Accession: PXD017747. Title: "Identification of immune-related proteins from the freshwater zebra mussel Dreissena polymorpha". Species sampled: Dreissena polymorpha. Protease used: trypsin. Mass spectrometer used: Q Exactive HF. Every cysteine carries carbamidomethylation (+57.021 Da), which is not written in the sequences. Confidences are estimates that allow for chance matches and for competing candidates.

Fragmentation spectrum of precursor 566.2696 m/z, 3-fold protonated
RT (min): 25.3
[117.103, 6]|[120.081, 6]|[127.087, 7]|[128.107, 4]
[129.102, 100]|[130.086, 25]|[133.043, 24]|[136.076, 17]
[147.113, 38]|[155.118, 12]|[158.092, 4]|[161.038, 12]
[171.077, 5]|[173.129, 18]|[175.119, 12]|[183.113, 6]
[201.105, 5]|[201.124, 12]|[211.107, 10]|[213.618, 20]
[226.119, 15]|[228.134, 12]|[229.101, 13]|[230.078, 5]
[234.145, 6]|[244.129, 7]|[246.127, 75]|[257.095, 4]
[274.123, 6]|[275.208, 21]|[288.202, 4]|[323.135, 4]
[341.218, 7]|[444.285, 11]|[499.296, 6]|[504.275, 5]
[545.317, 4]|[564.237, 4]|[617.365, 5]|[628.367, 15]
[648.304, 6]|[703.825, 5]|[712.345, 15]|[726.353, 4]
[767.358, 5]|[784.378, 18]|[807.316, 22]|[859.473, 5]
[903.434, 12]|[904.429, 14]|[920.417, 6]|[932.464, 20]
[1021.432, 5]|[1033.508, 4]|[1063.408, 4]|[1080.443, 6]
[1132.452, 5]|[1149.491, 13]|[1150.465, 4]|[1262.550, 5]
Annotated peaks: 147.11: y1, 275.21: y2, 504.28: y4, 617.37: y5, 648.30: y10 2+, 712.35: y11 2+, 274.12: b2, 1080.44: b8, 129.10: y1-H2O, 130.09: y1-NH3, 244.13: y4-NH3 2+, 703.83: y11-NH3 2+, 1063.41: b8-NH3, 133.04: a1, 246.13: a2, 564.24: internal DRYE, 136.08: immonium Y
Leading candidate: CLQDRYEDINDKK
Match confidence: 0.99
Lower-ranked matches: -
Modifications: only the fixed ones
Chemical formula: C70H113N21O26S
Monoisotopic mass: 1695.7886 Da
Precursor error: -1.0 ppm
Explained intensity: 48%
Bond coverage: 6 of 12
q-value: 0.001
Taxon: Dreissena polymorpha
Neutral mass: 1695.787 Da